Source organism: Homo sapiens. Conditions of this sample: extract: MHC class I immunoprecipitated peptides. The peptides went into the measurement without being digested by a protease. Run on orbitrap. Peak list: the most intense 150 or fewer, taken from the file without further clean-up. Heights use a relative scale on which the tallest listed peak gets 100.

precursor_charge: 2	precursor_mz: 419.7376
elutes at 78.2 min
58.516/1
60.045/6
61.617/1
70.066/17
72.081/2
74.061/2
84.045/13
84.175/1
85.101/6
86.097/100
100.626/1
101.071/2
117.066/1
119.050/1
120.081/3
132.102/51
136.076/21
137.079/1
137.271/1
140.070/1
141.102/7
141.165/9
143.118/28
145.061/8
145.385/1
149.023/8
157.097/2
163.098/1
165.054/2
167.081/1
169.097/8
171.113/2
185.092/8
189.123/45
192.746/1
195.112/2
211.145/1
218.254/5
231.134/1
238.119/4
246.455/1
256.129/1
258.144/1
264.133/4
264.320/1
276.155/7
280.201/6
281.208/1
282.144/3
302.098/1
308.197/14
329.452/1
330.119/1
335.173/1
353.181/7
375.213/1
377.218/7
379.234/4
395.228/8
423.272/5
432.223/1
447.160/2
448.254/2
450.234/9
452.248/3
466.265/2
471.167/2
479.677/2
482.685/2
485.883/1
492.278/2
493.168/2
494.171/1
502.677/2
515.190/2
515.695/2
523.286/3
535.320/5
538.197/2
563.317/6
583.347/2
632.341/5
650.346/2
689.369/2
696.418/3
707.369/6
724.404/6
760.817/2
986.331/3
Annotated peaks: 132.102 y1, 189.123 y2, 276.155 y3, 583.347 y6, 169.097 b2, 256.129 b3, 353.181 b4, 450.234 b5, 563.317 b6, 650.346 b7, 707.369 b8, 171.113 y2-H2O, 258.144 y3-H2O, 238.119 b3-H2O, 335.173 b4-H2O, 432.223 b5-H2O, 632.341 b7-H2O, 141.102 a2, 535.320 a6, 117.066 internal SG-CO, 145.061 internal SG, 157.097 internal PS-CO, 167.081 internal PS-H2O, 185.092 internal PS, 195.112 internal PP, 211.145 internal PL, 264.133 internal PSP-H2O, 282.144 internal PSP, 308.197 internal PPL, 395.228 internal SPPL, 452.248 internal PPLSG, 492.278 internal PSPPL, 60.045 imm. S, 70.066 imm. P, 86.097 imm. L/I
Peptide: APSPPLSGL [0.99]
Modifications: none | Molecular formula: C38H63N9O12 | Theoretical neutral mass: 837.4596 Da | Error: +1.2 ppm | Bonds covered: 7 of 8 | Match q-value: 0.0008 | Source protein: RUS family member 1 (RUSF1, Q96GQ5) | Location: 65-73 | Organism: Homo sapiens | Precursor neutral mass: 837.461 Da